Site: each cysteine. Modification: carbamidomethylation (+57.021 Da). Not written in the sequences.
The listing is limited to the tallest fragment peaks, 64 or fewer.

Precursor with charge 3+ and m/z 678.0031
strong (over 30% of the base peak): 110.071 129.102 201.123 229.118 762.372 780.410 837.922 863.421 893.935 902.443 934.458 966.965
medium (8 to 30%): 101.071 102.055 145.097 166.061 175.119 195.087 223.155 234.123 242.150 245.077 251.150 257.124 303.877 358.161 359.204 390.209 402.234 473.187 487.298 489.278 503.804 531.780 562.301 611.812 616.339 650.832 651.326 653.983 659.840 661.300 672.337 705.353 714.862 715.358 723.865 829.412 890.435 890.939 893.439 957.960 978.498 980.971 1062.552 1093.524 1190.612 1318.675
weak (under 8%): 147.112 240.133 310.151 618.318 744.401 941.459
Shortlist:
1) VEEDIQQQKATGSEVSQR (confidence 0.99)
Theoretical neutral mass: 2030.9869 Da
Intensity explained: 69%
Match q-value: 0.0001
From protein: Desmoplakin (DSP, P15924)
Residues: 1426-1443
Species: Homo sapiens
Observed mass: 2030.987 Da
Peak identities: immonium Q = 101.071; immonium E = 102.055; y1 = 175.119; a2 = 201.123; b2 = 229.118; internal IQ = 242.150; internal ED = 245.077; internal QQ = 257.124; b3 = 358.161; y3 = 390.209; b4 = 473.187; y4 = 489.278; y10++ = 531.780; y5 = 618.318; y12-H2O++ = 650.832; y12-NH3++ = 651.326; y12++ = 659.840; y6 = 705.353; y13-H2O++ = 714.862; y13-NH3++ = 715.358; y13++ = 723.865; y7 = 762.372; y14++ = 780.410; y15-NH3++ = 829.412; y15++ = 837.922; y8 = 863.421; y16-H2O++ = 893.439; y16-NH3++ = 893.935; y16++ = 902.443; y9 = 934.458; y17-H2O++ = 957.960; y17++ = 966.965; y10 = 1062.552; y11 = 1190.612; y12 = 1318.675

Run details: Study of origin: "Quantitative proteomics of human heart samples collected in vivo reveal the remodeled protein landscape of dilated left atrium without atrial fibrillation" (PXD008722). The biological material was derived from Homo sapiens. Digested with trypsin. Acquired on Q Exactive with HCD.